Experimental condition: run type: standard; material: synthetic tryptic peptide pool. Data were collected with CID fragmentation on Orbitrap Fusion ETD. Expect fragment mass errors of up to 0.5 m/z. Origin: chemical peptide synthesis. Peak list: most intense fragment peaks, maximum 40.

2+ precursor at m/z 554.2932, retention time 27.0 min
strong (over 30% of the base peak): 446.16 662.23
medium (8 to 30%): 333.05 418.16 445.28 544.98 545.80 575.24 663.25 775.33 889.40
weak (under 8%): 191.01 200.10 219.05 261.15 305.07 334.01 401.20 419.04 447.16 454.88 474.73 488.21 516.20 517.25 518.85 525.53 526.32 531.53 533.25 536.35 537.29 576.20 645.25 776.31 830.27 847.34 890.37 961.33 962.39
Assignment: AFNISSNLNK
Estimated confidence: 0.99
Formula: C48H78N14O16; Theoretical neutral mass: 1106.5720 Da; Mass error: -0.2 ppm; Backbone bonds with an ion: 8 of 9; Measured neutral mass: 1106.572 Da
Marked peaks: 191.01 -> a2, 219.05 -> b2, 261.15 -> y2, 305.07 -> a3, 333.05 -> b3, 418.16 -> a4, 445.28 -> y8^2+, 446.16 -> b4, 447.16 -> b4 M+1, 488.21 -> y4, 516.20 -> b5-NH3, 517.25 -> b5-NH3 M+1, 518.85 -> y9^2+, 533.25 -> b5, 544.98 -> prec-H2O^2+, 575.24 -> y5, 576.20 -> y5 M+1, 645.25 -> y6-NH3, 662.23 -> y6, 663.25 -> y6 M+1, 775.33 -> y7, 776.31 -> y7 M+1, 830.27 -> b8-NH3, 847.34 -> b8, 889.40 -> y8, 890.37 -> y8 M+1, 961.33 -> b9, 962.39 -> b9 M+1